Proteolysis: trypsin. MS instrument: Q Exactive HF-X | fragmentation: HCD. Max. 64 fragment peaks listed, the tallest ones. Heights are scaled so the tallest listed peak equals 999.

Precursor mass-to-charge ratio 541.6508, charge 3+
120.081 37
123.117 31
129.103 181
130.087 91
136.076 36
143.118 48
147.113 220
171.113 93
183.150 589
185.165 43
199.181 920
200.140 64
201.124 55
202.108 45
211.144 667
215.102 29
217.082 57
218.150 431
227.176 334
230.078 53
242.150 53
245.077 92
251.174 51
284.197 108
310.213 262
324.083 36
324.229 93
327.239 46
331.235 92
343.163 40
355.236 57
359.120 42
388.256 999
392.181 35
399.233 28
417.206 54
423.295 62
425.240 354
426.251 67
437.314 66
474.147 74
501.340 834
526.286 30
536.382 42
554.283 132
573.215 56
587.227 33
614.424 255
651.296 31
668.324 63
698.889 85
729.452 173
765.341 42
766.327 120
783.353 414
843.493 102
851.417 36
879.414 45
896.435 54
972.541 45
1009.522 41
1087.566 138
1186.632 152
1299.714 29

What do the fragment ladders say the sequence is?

The precursor m/z of 541.6508 at charge 3+ translates to a neutral mass of 1621.931 Da.

The y-ion series, read from the C-terminus, with a start of 19.018 (water plus a proton):
y1 147.113: +128.095 = K
y2 218.150: +71.037 = A
y3 331.235: +113.085 = L/I
y4 388.256: +57.021 = G
y5 501.340: +113.084 = L/I
y6 614.424: +113.084 = L/I
y7 729.452: +115.028 = D
y8 843.493: +114.041 = N
y9 972.541: +129.048 = E
y10 1087.566: +115.025 = D
y11 1186.632: +99.066 = V
y12 1299.714: +113.082 = L/I
Last y ion to whole peptide (MH+): 323.22 = a gap, left open

Stepping through the b ions from the N-terminus, beginning from a proton (1.007):
b2 227.176: +226.169 = possibly L/I + L/I
b3 324.229: +97.053 = P
b4 437.314: +113.085 = L/I
b5 536.382: +99.068 = V
b ion 1009.522: +473.140 = a gap, left open

Result: [226.169]PLVDENDLLGLAK, incomplete where a mass is shown. Read L as L or I.

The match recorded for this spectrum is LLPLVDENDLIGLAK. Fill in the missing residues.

Gap 226.169 -> LL (226.168)
The peptide's calculated mass is 1621.929 Da.

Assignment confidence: 99%
Peaks accounted for:
388.256,y4
199.181,a2
501.340,y5
211.144,int. LP
183.150,int. LP-CO
218.150,y2
425.240,int. PLVD
227.176,b2
310.213,int. PLV
614.424,y6
147.113,y1
129.103,y1-H2O
729.452,y7
1186.632,y11
1087.566,y10
554.283,int. PLVDE
284.197,int. LIG
843.493,y8
171.113,int. IG
324.229,b3
245.077,int. DE
331.235,y3
130.087,y1-NH3
698.889,y13²⁺
474.147,int. DEND
437.314,b4
200.140,y2-H2O
668.324,int. PLVDEN
423.295,int. LPLV
217.082,int. DE-CO
355.236,int. IGLA
201.124,y2-NH3
242.150,int. GLA
230.078,int. ND
251.174,y5²⁺
143.118,int. IG-CO
972.541,y9
536.382,b5
359.120,int. DEN
1009.522,b9
343.163,int. NDL
1299.714,y12
215.102,int. VD